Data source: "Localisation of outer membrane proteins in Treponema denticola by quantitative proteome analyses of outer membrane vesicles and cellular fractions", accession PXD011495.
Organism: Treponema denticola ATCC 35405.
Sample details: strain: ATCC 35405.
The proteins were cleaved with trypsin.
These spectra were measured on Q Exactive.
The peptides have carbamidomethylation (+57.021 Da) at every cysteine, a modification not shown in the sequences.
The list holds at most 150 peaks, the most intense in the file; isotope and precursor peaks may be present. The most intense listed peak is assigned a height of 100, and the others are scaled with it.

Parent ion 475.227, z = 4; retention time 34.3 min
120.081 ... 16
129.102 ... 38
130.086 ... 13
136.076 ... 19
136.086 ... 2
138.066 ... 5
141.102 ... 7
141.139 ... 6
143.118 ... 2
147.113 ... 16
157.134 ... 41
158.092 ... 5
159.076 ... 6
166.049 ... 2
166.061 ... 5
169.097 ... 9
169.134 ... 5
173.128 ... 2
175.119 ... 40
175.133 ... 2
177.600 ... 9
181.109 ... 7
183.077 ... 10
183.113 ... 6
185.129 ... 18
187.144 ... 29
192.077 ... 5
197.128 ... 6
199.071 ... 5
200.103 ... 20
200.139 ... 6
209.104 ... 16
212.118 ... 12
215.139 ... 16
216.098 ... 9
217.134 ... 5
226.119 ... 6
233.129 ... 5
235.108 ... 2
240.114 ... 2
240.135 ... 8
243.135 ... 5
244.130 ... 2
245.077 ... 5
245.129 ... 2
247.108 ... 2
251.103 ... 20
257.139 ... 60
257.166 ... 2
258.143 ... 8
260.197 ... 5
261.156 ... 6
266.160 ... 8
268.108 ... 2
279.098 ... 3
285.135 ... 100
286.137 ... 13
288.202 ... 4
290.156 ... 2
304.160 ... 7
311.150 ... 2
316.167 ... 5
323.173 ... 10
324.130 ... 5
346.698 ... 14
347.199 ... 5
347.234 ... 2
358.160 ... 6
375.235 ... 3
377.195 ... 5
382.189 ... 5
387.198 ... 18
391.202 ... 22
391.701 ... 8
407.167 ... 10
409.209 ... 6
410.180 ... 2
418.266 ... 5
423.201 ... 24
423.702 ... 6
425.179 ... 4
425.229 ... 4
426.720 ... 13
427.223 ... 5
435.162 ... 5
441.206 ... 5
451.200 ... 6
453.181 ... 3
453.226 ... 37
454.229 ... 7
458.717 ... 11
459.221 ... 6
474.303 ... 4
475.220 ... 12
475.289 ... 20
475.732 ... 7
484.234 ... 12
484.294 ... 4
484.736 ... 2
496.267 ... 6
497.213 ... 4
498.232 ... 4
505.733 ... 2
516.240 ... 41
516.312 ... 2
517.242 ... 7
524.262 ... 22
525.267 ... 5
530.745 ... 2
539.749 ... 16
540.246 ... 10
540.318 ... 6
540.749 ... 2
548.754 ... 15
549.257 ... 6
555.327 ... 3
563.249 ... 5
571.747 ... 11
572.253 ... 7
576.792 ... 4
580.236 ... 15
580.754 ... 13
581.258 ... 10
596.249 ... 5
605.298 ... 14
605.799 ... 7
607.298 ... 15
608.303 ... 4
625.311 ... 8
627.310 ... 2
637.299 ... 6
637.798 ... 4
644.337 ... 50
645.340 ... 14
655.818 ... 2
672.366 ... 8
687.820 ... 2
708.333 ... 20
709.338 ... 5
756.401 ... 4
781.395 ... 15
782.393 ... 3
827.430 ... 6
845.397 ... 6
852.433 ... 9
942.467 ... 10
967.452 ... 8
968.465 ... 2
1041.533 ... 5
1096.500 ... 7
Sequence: HFPAATLEDAHKEM[+15.9949]ER
Conf.: near certain
Molecular formula: C81H124N24O27S
Calculated monoisotopic mass: 1896.8788 Da
Explained intensity: 54%
Backbone bonds with an ion: 14 of 15
Protein's organism: Treponema denticola
Precursor neutral mass: 1896.879 Da
Residues whose order the peaks leave open: H1-F2
Fragment ions: [(120.081, "Imm-F"), (158.092, "y1-NH3"), (175.119, "y1"), (226.119, "internal AAT-H2O"), (240.135, "internal PAA"), (244.130, "internal AAT"), (257.139, "a2"), (258.143, "a2 13C"), (285.135, "b2"), (286.137, "b2 13C"), (304.160, "y2"), (316.167, "internal FPA"), (324.130, "internal DAH"), (358.160, "internal LED"), (382.189, "b3"), (387.198, "y3-CH4SO"), (391.202, "y6-CH4SO²⁺"), (391.701, "y6-CH4SO²⁺ 13C"), (423.201, "y6²⁺"), (423.702, "y6²⁺ 13C"), (425.229, "a4"), (426.720, "y7-CH4SO²⁺"), (427.223, "y7-CH4SO²⁺ 13C"), (451.200, "y3"), (453.226, "b4"), (454.229, "b4 13C"), (458.717, "y7²⁺"), (459.221, "y7²⁺ 13C"), (484.234, "y8-CH4SO²⁺"), (484.736, "y8-CH4SO²⁺ 13C"), (496.267, "a5"), (516.240, "y8²⁺"), (524.262, "b5"), (525.267, "b5 13C"), (548.754, "y9-CH4SO²⁺"), (549.257, "y9-CH4SO²⁺ 13C"), (571.747, "y9-H2O²⁺"), (572.253, "y9-H2O²⁺ 13C"), (580.236, "y4"), (580.754, "y9²⁺"), (581.258, "y9²⁺ 13C"), (605.298, "y10-CH4SO²⁺"), (605.799, "y10-CH4SO²⁺ 13C"), (607.298, "b6-H2O"), (608.303, "b6-H2O 13C"), (625.311, "b6"), (637.299, "y10²⁺"), (637.798, "y10²⁺ 13C"), (644.337, "y5-CH4SO"), (645.340, "y5-CH4SO 13C"), (655.818, "y11-CH4SO²⁺"), (687.820, "y11²⁺"), (708.333, "y5"), (709.338, "y5 13C"), (781.395, "y6-CH4SO"), (782.393, "y6-CH4SO 13C"), (845.397, "y6"), (852.433, "y7-CH4SO"), (1096.500, "y9-CH4SO")]
Apparently also in the isolation window: ALAQVDASNHASLK/3 at m/z 475.59, with y1 147.113, b2 185.129, y2 260.197, y4 418.266, y5 555.327, y7 756.401, y9 942.467, y10 1041.533